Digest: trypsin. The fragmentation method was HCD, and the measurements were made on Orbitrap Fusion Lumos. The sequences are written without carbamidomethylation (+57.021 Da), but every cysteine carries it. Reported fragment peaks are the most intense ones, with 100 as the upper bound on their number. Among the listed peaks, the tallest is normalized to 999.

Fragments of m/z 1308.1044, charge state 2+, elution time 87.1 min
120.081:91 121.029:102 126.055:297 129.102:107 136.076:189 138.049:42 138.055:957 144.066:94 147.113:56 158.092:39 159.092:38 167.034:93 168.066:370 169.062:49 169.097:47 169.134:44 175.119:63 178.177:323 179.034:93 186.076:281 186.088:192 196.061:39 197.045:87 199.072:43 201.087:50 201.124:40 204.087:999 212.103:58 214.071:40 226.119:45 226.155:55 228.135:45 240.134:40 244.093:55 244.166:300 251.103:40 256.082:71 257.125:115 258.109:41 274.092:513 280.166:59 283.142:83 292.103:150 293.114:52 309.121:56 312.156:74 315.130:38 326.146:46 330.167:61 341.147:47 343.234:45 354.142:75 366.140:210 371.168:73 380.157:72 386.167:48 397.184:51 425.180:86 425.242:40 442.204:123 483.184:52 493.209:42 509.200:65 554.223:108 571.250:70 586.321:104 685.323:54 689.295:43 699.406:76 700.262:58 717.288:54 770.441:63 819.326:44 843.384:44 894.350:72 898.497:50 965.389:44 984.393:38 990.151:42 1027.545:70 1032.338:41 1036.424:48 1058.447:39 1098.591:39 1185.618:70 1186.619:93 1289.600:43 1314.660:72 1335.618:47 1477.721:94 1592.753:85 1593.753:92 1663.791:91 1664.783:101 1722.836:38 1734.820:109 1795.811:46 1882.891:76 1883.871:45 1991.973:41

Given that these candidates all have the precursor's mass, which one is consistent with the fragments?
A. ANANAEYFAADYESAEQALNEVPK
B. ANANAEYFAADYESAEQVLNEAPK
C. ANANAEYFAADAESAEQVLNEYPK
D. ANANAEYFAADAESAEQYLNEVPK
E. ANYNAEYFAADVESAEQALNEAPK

Choice A (ANANAEYFAADYESAEQALNEVPK).

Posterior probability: 0.99
Identified fragments:
* 120.081 = F immonium
* 129.102 = y1-H2O
* 136.076 = Y immonium
* 147.113 = y1
* 158.092 = a2
* 169.062 = b2-NH3
* 186.088 = b2
* 226.155 = y2-H2O
* 244.166 = y2
* 257.125 = b3
* 258.109 = internal AAD
* 315.130 = internal NAE
* 343.234 = y3
* 354.142 = b4-NH3
* 371.168 = b4
* 386.167 = internal ANAE
* 425.180 = b5-NH3
* 442.204 = b5
* 554.223 = b6-NH3
* 571.250 = b6
* 586.321 = y5
* 699.406 = y6
* 717.288 = b7-NH3
* 770.441 = y7
* 898.497 = y8
* 1027.545 = y9
* 1098.591 = y10
* 1185.618 = y11
* 1186.619 = y11 13C
* 1314.660 = y12
* 1477.721 = y13
* 1592.753 = y14
* 1593.753 = y14 13C
* 1663.791 = y15
* 1664.783 = y15 13C
* 1734.820 = y16